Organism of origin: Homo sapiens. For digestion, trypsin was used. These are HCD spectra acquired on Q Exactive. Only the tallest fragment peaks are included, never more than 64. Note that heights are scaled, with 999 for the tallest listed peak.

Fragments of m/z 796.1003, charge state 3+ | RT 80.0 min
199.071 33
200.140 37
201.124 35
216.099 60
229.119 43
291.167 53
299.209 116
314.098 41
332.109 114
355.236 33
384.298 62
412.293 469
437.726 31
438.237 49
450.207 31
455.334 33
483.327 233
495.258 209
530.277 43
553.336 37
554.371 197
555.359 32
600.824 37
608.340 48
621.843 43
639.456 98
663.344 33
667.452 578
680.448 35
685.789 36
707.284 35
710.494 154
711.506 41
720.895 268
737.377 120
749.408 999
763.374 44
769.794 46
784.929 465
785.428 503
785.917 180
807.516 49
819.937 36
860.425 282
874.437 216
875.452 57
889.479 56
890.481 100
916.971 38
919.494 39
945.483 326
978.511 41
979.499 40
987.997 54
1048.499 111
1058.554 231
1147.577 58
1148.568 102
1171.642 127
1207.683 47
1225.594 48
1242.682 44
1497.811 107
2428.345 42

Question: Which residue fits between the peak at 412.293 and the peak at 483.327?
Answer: Here the gap is 71.034, a match for alanine (A) with its residue mass of 71.037.

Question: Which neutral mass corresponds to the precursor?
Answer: 2385.279 Da, found by subtracting 1.00728 from the m/z and multiplying the difference by 3.

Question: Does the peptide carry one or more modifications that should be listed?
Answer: Yes. Modification entry: trioxidation on C8.

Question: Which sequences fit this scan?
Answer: {"KGLIAAIC[+47.9847]AGPTALLAHEIGFGSK": "90%"}

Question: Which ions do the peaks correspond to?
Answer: 291.167 y3 | 299.209 b3 | 355.236 internal-GLIA | 384.298 a4 | 412.293 b4 | 437.726 y8++ | 438.237 y4 | 455.334 a5 | 483.327 b5 | 495.258 y5 | 554.371 b6 | 608.340 y6 | 621.843 y12++ | 639.456 a7 | 667.452 b7 | 720.895 y14++ | 737.377 y7 | 749.408 y15++ | 784.929 y16++ | 785.428 y16++ iso1 | 860.425 y17++ | 874.437 y8 | 889.479 b9 | 916.971 y18++ | 945.483 y9 | 979.499 y20-NH3++ | 987.997 y20++ | 1058.554 y10 | 1171.642 y11 | 1242.682 y12 | 1497.811 y15

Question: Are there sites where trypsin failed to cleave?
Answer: 1, on the C-terminal side of K1.

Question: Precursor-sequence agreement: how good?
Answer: theoretical_mz=796.0981; error=+2.7 ppm.